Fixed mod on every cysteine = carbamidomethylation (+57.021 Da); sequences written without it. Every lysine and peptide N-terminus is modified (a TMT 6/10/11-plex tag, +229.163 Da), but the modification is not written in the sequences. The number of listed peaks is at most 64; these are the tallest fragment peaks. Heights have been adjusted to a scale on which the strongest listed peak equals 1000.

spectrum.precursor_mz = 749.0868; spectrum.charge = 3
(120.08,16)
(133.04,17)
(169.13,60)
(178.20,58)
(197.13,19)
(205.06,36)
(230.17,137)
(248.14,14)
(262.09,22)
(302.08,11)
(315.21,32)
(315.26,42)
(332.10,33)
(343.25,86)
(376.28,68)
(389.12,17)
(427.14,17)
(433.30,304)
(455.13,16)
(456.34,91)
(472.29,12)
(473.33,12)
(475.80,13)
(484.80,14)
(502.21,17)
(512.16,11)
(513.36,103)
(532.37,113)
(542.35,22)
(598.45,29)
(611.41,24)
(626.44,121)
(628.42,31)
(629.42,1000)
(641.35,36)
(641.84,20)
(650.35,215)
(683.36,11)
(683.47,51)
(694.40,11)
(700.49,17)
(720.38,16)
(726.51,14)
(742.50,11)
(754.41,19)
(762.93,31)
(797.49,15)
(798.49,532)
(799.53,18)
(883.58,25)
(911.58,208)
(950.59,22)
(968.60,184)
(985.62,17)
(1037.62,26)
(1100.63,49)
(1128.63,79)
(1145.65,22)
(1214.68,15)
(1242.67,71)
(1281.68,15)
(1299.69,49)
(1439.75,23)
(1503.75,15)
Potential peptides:
1. ILGLGDLGCNGM(+15.99)GIPVGK (prob. 99%)
PTMs: oxidation on M12; Formula: C92[13C]8H171N23[15N]2O28S2; Error: +0.4 ppm; Intensity explained: 83%; Cleavages seen: 17 of 17; Taxon: Mus musculus
Explained peaks:
(120.08,16) [?]
(133.04,17) [Imm-C(cam)]
(169.13,60) [internal PV-CO]
(178.20,58) [?]
(197.13,19) [internal PV]
(205.06,36) [internal GM(+15.99)]
(230.17,137) [intact tag]
(248.14,14) [?]
(262.09,22) [internal GM(+15.99)G]
(302.08,11) [?]
(315.21,32) [y4 2+]
(315.26,42) [a1]
(332.10,33) [internal GCN]
(343.25,86) [b1]
(376.28,68) [y1]
(389.12,17) [internal GCNG]
(427.14,17) [?]
(433.30,304) [y2]
(455.13,16) [?]
(456.34,91) [b2]
(472.29,12) [?]
(473.33,12) [?]
(475.80,13) [?]
(484.80,14) [?]
(502.21,17) [?]
(512.16,11) [?]
(513.36,103) [b3]
(532.37,113) [y3]
(542.35,22) [?]
(598.45,29) [a4]
(611.41,24) [y4-H2O]
(626.44,121) [b4]
(628.42,31) [?]
(629.42,1000) [y4]
(641.35,36) [?]
(641.84,20) [?]
(650.35,215) [?]
(683.36,11) [?]
(683.47,51) [b5]
(694.40,11) [?]
(700.49,17) [?]
(720.38,16) [?]
(726.51,14) [?]
(742.50,11) [y5]
(754.41,19) [?]
(762.93,31) [?]
(797.49,15) [?]
(798.49,532) [b6]
(799.53,18) [y6]
(883.58,25) [a7]
(911.58,208) [b7]
(950.59,22) [b8-H2O]
(968.60,184) [b8]
(985.62,17) [?]
(1037.62,26) [?]
(1100.63,49) [a9]
(1128.63,79) [b9]
(1145.65,22) [?]
(1214.68,15) [a10]
(1242.67,71) [b10]
(1281.68,15) [b11-H2O]
(1299.69,49) [b11]
(1439.75,23) [b13-CH4SO]
(1503.75,15) [b13]

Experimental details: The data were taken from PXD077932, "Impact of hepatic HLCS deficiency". Sample organism: Mus musculus. Sample details: run type: fraction series; material: liver; genotype: Hlcs floxed; time: 24 h fasted; tmt mix: eGFP-injected control and iCre-injected Hlcs liver knockout; fraction: 12. The digest was prepared with trypsin. The instrument was Orbitrap Fusion Lumos, and the fragmentation method was HCD.